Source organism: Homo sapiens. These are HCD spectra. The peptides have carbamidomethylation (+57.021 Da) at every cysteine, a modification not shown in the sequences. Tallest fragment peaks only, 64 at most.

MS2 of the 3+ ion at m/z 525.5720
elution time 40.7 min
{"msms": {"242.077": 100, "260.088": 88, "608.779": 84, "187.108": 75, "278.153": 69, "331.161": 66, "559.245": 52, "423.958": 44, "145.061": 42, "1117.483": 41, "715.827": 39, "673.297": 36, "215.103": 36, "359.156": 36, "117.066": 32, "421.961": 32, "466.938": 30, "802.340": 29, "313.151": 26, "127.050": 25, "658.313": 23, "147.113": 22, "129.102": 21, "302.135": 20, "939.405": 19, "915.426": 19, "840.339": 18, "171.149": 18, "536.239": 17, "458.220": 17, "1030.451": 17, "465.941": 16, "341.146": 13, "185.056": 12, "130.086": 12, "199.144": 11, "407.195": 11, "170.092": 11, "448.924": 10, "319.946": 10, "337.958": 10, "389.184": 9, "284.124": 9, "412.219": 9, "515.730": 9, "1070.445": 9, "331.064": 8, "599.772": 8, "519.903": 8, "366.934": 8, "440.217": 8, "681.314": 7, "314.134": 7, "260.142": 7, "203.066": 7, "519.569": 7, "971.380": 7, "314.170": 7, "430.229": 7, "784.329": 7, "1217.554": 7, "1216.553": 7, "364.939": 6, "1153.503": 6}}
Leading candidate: GSDVVSDLEHEEMK - very strong, 99%
Calculated mass: 1573.6930 Da
Intensity explained: 80%
Cleavages seen: 12 of 13
Source protein: Cilia- and flagella-associated protein 36 (CFAP36, Q96G28)
Position in protein: 142-155
Precursor neutral mass: 1573.694 Da
Fragment ions: 117.066 [a2], 127.050 [b2-H2O], 129.102 [y1-H2O], 130.086 [y1-NH3], 145.061 [b2], 147.113 [y1], 171.149 [int VV-CO], 185.056 [int SD-H2O], 187.108 [int VS], 199.144 [int VV], 203.066 [int SD], 215.103 [int DV], 242.077 [b3-H2O], 260.088 [b3], 260.142 [y2-H2O], 278.153 [y2], 284.124 [int SDV-H2O], 302.135 [int SDV], 314.170 [int DVV], 331.161 [a4], 341.146 [b4-H2O], 359.156 [b4], 389.184 [y3-H2O], 407.195 [y3], 430.229 [a5], 440.217 [b5-H2O], 458.220 [b5], 515.730 [y8++], 519.569 [precursor-H2O+++], 519.903 [precursor-H2O+++ 13C], 536.239 [y4], 559.245 [y9++], 599.772 [y10-H2O++], 608.779 [y10++], 658.313 [y11++], 673.297 [y5], 715.827 [y12++], 784.329 [y6-H2O], 802.340 [y6], 915.426 [y7], 1030.451 [y8], 1117.483 [y9], 1216.553 [y10], 1217.554 [y10 13C]